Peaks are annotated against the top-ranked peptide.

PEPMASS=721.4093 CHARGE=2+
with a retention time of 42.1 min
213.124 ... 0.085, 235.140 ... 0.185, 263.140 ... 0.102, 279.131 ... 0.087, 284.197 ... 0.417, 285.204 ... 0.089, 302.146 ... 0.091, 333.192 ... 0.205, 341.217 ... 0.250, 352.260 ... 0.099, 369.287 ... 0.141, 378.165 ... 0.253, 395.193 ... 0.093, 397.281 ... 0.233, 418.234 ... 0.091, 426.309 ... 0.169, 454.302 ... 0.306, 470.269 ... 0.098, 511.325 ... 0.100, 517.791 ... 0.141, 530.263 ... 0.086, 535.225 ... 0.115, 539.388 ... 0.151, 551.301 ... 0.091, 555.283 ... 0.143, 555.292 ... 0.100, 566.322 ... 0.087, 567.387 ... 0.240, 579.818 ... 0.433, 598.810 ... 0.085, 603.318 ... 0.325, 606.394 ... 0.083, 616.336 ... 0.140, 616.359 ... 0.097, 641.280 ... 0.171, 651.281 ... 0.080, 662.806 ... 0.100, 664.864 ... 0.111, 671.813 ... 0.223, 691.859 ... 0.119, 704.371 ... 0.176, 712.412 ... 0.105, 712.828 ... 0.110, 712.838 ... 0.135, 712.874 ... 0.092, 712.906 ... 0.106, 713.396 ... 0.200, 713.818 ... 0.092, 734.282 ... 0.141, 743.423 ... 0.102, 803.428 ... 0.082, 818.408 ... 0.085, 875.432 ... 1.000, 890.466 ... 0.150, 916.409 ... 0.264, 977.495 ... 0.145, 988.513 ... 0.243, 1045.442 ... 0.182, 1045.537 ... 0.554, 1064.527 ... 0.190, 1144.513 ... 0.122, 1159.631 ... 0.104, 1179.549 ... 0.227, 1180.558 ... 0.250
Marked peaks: 418.234 = y4, 603.318 = y6, 704.371 = y7, 818.408 = y8, 875.432 = y9, 988.513 = y10, 1045.537 = y11, 579.818 = y12++, 664.864 = y14++, 284.197 = b3, 397.281 = b4, 454.302 = b5, 567.387 = b6, 606.394 = b7-H2O, 369.287 = a4, 426.309 = a5, 539.388 = a6, 712.412 = precursor-H2O++, 712.906 = precursor-NH3++, 341.217 = internal GIIG
Candidate: LGIIGLGNTGQATAR
Assignment confidence: 0.99
Modifications: none; Calculated monoisotopic mass: 1440.8049 Da; Precursor error: -0.6 ppm; Matched intensity: 47%; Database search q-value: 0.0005
Probable co-eluting peptide: VYDSSSDELIWK (2+, m/z 721.35): 263.140 = b2, 333.192 = y2, 378.165 = b3, 803.428 = y6, 890.466 = y7, 977.495 = y8, 1064.527 = y9, 1179.549 = y10

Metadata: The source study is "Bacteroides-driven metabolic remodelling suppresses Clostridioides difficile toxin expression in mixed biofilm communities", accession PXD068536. Sample source (organism): Phocaeicola dorei CL02T00C15. Experimental condition: strain: CL02T00C15; medium: SAB+ broth. Protein cleavage by trypsin. The instrument was timsTOF Pro.